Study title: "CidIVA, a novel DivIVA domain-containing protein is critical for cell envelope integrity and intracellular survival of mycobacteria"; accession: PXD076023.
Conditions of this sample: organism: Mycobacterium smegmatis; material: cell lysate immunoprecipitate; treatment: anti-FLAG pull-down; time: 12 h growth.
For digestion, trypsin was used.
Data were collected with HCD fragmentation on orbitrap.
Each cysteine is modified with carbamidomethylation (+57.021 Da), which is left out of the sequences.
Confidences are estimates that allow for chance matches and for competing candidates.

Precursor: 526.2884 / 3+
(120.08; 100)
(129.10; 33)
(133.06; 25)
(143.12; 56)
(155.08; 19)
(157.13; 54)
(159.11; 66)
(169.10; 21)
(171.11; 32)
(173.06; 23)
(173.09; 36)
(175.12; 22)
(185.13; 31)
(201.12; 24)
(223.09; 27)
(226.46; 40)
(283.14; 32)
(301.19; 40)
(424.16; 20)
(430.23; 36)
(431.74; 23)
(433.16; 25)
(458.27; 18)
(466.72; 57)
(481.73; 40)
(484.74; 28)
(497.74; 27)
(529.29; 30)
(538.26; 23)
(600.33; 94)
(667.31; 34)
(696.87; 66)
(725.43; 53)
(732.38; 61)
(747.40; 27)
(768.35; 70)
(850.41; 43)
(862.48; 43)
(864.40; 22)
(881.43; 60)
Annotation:
a2+	157.13
y1+	175.12
b2+	185.13
y8++	431.74
y4+	458.27
y13++	696.87
y7+	725.43
y14++	732.38
y8+	862.48
Best match: IASNETVHGPLPSVR [high]
Elemental formula: C68H113N21O22; Calculated monoisotopic mass: 1575.8369 Da; Precursor mass error: +4.1 ppm; Intensity explained: 24%; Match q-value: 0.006; Precursor neutral mass: 1575.843 Da